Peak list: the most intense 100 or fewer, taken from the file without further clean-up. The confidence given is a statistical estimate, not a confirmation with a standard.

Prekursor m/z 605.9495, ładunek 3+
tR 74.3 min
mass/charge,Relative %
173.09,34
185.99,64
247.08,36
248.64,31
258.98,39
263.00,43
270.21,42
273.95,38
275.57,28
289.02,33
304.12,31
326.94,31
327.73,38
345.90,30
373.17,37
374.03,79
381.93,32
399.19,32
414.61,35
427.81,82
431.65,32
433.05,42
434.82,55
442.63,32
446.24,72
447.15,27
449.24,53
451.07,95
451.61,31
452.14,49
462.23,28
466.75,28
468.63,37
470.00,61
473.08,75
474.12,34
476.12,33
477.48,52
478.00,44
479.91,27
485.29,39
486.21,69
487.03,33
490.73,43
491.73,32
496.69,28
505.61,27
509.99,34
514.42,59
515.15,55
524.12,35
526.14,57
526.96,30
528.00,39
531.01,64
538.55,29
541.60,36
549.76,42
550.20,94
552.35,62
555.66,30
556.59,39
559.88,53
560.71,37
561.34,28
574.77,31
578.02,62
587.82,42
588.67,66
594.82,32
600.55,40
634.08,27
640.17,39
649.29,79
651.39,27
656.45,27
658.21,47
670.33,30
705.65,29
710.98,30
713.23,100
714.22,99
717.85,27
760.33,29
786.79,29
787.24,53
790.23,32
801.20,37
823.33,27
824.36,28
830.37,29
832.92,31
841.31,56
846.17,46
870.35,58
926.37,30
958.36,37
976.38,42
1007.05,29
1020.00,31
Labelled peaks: 275.57 = y4 2+; 304.12 = y2; 399.19 = b3; 451.07 = y3; 485.29 = y7 2+; 550.20 = y4; 552.35 = b9 2+; 634.08 = b10 2+; 713.23 = y5; 787.24 = y12 2+; 790.23 = b6; 823.33 = y6-H2O; 824.36 = y6-NH3; 841.31 = y6
Call: EIREFDGQQYVM[Oxidation]ER
Match confidence: confident, 99%
Next best: none in contention
PTMs: oxidation on M12; Theoretical neutral mass: 1814.8257 Da; Precursor mass error: +0.5 ppm; Bond coverage: 9 of 13; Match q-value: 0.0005; Protein match: CoA transferase subunit A (H16_A1331, Q0KC00); Observed mass: 1814.827 Da; Residues the ladder does not order: E1-I2, E4-D6, E13-R14

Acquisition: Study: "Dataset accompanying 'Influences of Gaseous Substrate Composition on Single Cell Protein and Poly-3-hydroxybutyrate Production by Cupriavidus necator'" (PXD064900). The sample under study is from Cupriavidus necator H16. Digestion of the proteins employed trypsin. Recorded on Orbitrap Fusion Lumos. Low-resolution MS/MS; allow 0.5 m/z on fragment masses.